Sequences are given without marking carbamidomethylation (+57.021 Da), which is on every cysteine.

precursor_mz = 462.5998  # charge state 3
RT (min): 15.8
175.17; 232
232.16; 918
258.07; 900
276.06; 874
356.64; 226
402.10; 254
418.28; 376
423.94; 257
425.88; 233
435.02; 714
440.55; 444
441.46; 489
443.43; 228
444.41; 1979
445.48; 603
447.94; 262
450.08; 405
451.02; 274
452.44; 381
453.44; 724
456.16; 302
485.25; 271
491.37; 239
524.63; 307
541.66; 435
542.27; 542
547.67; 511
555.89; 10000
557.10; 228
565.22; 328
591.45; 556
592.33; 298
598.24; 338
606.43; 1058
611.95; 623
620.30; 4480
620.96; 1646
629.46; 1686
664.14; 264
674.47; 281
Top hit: RTVQLNRLEEK
Confidence in the match: very high, 99%
Other possibilities: none
Mods: none | Calculated monoisotopic mass: 1384.7787 Da | Cleavages seen: 7 of 10 | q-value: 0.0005 | Organism: Trichococcus patagoniensis | Measured neutral mass: 1384.778 Da | Stretches of unproven order: R1-T2, V3-Q4, R7-L8
Matched peaks: 258.07 -> b2 | 276.06 -> y2 | 356.64 -> b6^2+ | 485.25 -> b4 | 491.37 -> b8^2+ | 555.89 -> b9^2+ | 598.24 -> b5 | 606.43 -> y10-18^2+ | 620.30 -> b10^2+

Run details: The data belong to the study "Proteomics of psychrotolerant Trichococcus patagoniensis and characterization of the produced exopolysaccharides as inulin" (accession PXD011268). The sample under study is from Trichococcus patagoniensis. Recorded for this sample: strain: DSM 18806T; material: cells; treatment: growth at 30 °C; extract: French press lysate, in-gel tryptic digest; fraction: gel slice c. Peptides were produced with trypsin as the protease. Mass spectrometer LTQ Orbitrap, fragmentation CID. Low-resolution MS/MS; allow 0.5 m/z on fragment masses.